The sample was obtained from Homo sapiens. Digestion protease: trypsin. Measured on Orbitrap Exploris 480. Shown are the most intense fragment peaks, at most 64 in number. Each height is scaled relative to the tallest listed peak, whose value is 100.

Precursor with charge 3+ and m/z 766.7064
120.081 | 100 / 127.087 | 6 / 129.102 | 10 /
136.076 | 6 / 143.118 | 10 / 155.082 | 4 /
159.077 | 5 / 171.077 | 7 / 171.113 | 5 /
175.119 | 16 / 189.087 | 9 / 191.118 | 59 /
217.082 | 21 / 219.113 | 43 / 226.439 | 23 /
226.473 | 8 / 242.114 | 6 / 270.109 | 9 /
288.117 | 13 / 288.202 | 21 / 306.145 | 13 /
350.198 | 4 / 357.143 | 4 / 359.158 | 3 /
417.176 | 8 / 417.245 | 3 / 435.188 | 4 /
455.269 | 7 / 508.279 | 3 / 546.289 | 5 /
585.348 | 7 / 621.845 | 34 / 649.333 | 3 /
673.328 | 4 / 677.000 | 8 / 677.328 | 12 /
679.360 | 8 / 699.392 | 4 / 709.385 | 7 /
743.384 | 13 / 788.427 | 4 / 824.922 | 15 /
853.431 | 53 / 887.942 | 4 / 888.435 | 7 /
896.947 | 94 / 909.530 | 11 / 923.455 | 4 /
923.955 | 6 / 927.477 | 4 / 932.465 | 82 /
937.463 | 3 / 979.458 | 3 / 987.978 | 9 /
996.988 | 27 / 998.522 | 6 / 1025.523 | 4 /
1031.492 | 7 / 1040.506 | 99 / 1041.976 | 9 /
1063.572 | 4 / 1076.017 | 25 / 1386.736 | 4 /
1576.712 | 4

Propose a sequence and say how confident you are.
1. FASEASGYQDNIARLEEEIR (99%)

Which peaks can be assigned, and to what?
- 120.081: imm. F
- 136.076: imm. Y
- 159.077: AS internal
- 175.119: y1
- 189.087: SE-CO internal
- 191.118: a2
- 217.082: SE internal
- 219.113: b2
- 270.109: ASE-H2O internal
- 288.117: ASE internal
- 288.202: y2
- 306.145: b3
- 359.158: ASEA internal
- 417.176: b4-H2O
- 417.245: y3
- 435.188: b4
- 508.279: y8++
- 546.289: y4
- 621.845: y10++
- 679.360: y11++
- 743.384: y12++
- 788.427: y6
- 824.922: y13++
- 853.431: y14++
- 887.942: y15-H2O++
- 888.435: y15-NH3++
- 896.947: y15++
- 923.455: y16-H2O++
- 923.955: y16-NH3++
- 932.465: y16++
- 987.978: y17-H2O++
- 996.988: y17++
- 998.522: y8-NH3
- 1031.492: y18-H2O++
- 1040.506: y18++
- 1076.017: y19++

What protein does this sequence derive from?
Desmin (DES, P17661), residues 356 to 375.

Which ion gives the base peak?
m/z 120.081 is assigned as imm. F, that is, the immonium ion of phenylalanine.

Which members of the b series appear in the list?
b2, b3 and b4.